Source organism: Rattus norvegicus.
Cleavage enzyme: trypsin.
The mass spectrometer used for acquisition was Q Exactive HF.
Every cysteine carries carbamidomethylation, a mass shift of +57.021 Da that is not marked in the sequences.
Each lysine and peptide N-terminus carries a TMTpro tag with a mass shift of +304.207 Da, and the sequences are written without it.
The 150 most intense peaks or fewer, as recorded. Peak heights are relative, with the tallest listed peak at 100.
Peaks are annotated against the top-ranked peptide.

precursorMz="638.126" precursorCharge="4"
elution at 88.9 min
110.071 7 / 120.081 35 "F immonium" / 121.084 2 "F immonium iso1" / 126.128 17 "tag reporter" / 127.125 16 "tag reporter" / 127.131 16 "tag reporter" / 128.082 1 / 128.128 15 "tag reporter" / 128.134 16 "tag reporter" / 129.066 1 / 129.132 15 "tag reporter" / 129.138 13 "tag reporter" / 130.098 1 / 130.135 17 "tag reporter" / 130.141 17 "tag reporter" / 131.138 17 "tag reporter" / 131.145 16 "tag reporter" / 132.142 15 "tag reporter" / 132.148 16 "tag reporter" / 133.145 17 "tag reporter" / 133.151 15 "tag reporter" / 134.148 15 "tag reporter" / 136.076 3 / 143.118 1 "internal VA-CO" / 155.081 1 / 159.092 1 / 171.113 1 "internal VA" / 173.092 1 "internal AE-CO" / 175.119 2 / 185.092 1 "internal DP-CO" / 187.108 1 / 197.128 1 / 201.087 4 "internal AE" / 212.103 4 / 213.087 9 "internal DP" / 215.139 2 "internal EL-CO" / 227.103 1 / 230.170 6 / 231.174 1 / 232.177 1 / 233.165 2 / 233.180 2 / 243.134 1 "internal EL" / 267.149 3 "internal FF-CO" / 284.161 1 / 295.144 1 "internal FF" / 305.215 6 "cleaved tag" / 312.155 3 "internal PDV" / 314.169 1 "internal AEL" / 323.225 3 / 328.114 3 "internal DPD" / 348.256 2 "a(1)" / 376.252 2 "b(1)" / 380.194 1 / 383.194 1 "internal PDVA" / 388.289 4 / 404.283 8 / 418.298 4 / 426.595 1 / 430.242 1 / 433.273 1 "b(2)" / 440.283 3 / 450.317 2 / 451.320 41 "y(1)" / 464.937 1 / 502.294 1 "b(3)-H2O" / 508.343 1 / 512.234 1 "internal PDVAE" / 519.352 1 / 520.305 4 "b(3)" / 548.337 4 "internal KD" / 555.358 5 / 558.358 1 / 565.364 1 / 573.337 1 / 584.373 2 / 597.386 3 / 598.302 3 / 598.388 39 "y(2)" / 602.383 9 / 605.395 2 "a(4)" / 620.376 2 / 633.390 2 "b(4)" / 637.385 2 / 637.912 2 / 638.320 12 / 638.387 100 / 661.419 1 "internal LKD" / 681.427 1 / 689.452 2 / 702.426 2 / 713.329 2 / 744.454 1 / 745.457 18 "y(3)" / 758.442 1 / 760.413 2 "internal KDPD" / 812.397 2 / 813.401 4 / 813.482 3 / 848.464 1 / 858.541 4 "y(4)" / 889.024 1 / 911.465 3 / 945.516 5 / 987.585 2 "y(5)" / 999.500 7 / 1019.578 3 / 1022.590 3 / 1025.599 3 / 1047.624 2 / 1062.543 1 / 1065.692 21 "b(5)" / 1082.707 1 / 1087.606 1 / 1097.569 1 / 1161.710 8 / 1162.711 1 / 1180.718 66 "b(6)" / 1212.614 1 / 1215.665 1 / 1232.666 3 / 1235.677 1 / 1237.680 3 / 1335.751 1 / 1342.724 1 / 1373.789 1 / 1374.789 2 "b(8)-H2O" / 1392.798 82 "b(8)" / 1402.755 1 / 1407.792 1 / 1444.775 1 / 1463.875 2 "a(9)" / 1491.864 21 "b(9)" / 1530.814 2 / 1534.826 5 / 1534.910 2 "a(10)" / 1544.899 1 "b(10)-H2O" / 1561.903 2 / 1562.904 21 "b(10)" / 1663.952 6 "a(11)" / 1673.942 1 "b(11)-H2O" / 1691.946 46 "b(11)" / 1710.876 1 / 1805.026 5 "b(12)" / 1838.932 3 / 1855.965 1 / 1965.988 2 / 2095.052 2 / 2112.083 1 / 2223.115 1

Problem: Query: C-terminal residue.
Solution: Residue: lysine (K).

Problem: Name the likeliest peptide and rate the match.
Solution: AGSLKDPDVAELFFK
Assignment confidence: 99%